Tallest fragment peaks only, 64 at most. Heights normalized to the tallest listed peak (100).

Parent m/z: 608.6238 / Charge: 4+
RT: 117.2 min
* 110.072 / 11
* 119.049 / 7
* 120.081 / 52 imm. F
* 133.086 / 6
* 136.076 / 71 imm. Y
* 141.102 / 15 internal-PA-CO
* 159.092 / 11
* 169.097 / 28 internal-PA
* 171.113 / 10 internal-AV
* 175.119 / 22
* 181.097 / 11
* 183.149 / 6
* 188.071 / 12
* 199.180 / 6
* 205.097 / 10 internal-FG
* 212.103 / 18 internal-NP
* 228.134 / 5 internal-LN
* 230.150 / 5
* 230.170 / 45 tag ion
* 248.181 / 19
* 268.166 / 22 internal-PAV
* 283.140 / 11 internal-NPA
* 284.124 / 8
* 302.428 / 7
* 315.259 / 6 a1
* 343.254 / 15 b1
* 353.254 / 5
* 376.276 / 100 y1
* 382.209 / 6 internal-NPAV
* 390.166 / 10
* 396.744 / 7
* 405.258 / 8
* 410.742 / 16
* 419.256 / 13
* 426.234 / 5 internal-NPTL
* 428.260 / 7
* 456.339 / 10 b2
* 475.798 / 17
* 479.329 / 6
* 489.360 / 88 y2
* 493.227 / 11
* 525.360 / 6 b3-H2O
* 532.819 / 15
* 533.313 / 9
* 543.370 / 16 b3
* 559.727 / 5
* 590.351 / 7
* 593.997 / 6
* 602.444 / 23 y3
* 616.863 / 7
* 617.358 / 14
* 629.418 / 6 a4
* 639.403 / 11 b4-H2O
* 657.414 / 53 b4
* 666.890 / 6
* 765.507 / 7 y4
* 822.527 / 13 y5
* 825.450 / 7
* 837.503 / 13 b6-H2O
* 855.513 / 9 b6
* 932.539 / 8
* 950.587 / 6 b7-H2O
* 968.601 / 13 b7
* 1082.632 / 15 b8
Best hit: [TMT6plex]-IISNPTLNPAVIFGYLLK[TMT6plex]
Match probability: 99%
Modifications: a TMT 6/10/11-plex tag on the N-terminus and a TMT 6/10/11-plex tag on K18

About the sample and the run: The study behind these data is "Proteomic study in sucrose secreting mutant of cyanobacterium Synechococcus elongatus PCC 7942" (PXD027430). Sample source (organism): Synechococcus elongatus PCC 7942 = FACHB-805. Sample details: strain: PCC 7942. For digestion, trypsin was used. The experiment used Q Exactive HF as its mass spectrometer.